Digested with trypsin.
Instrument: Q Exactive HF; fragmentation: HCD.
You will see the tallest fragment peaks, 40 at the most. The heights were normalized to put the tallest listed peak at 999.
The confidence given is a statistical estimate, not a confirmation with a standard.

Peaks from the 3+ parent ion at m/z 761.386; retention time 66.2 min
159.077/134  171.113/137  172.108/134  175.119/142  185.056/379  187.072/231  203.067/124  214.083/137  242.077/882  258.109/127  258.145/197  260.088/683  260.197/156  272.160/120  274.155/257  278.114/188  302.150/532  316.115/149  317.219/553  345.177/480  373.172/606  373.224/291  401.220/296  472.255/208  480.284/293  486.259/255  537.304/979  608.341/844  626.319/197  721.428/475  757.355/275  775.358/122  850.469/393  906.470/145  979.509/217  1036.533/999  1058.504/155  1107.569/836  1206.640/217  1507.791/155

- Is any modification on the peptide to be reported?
  No, none.

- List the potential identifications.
  DSGLLGTMPGFVAGEELAGYGLK, confident, 99%

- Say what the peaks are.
  y2 at 260.197, y3 at 317.219, y4 at 480.284, y5 at 537.304, y6 at 608.341, y7 at 721.428, y8 at 850.469, y9 at 979.509, y10 at 1036.533, y11 at 1107.569, y12 at 1206.640, y15 at 1507.791, b2 at 203.067, b3 at 260.088, b4 at 373.172, b5 at 486.259, b2-H2O at 185.056, b3-H2O at 242.077, b7-H2O at 626.319, b8-H2O at 757.355, b11-H2O at 1058.504, a4 at 345.177, internal GT at 159.077, internal GL at 171.113, internal GE at 187.072, internal AGE at 258.109, internal SGL at 258.145, internal LGT at 272.160, internal GYG at 278.114, internal PGF at 302.150, internal GEE at 316.115, internal PGFV at 401.220, internal PGFVA at 472.255

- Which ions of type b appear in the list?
  b2, b3, b4 and b5.